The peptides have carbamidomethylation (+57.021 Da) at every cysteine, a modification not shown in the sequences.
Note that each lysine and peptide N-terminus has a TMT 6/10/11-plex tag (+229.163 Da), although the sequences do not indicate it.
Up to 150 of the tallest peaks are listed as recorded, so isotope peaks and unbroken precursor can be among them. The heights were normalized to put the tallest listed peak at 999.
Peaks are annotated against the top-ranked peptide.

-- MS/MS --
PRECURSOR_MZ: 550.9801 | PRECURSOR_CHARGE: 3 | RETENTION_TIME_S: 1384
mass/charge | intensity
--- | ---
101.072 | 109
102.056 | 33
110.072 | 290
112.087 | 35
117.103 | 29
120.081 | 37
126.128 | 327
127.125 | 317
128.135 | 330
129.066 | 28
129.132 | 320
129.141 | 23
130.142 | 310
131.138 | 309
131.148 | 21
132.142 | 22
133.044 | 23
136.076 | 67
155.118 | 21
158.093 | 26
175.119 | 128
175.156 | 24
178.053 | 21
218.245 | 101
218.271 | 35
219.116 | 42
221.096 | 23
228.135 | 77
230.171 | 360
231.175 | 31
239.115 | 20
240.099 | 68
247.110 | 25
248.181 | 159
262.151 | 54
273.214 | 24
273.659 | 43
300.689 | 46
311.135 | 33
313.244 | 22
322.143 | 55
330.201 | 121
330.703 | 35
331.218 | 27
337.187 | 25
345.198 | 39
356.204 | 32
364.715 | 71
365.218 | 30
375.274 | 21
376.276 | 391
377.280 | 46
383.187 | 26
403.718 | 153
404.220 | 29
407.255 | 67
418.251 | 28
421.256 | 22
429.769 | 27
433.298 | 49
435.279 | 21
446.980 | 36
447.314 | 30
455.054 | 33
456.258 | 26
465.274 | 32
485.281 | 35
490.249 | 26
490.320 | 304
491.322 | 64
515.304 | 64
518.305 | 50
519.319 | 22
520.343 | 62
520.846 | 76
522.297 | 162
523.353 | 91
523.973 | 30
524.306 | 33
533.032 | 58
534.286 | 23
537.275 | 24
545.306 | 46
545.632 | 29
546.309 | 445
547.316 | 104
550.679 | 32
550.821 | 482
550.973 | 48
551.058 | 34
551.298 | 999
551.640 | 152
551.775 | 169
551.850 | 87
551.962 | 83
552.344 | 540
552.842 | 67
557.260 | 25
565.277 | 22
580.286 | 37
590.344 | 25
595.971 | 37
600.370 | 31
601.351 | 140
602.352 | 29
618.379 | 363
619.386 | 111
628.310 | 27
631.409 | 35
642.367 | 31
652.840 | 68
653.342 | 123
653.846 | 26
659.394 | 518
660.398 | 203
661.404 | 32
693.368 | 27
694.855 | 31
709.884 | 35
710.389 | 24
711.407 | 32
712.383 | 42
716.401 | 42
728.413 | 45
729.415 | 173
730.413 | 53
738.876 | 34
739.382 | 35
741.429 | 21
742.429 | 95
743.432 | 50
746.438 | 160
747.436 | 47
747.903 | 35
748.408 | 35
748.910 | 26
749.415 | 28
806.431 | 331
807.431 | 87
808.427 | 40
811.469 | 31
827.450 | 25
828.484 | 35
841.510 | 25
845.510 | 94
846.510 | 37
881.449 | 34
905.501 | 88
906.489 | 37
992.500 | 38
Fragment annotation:
659.394: b4
546.309: b3
376.276: y1
618.379: y3
230.171: intact tag
806.431: b5
128.135: reporter
126.128: reporter
129.132: reporter
127.125: reporter
130.142: reporter
131.138: reporter
490.320: y2
660.398: b4 M+1
729.415: y4-NH3
746.438: y4
601.351: y3-NH3
619.386: y3 M+1
101.072: imm(Q)
547.316: b3 M+1
742.429: b5-CH4SO
845.510: y5
905.501: b6
807.431: b5 M+1
228.135: internal VQ
491.322: y2 M+1
730.413: y4-NH3 M+1
743.432: b5-CH4SO M+1
747.436: y4 M+1
377.280: y1 M+1
545.306: parent-NH3 3+
219.116: internal M(ox)V-CO
808.427: b5 M+2
846.510: y5 M+1
828.484: y5-NH3
661.404: b4 M+2
600.370: y3-H2O
642.367: b4-NH3
231.175: intact tag M+1
602.352: y3-NH3 M+1
418.251: b2
331.218: b1
247.110: internal M(ox)V
129.141: reporter
132.142: reporter M+1
131.148: reporter
Best candidate: TSQLM(ox)VQQNK
Assignment confidence: almost certain, 99%
Formula: C64[13C]8H125N17[15N]2O22S | Mass error: +0.5 ppm | Stretches of unproven order: none

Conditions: Biological source: Rattus norvegicus. For digestion, trypsin was used. How were the spectra acquired? On Q Exactive HF, using HCD.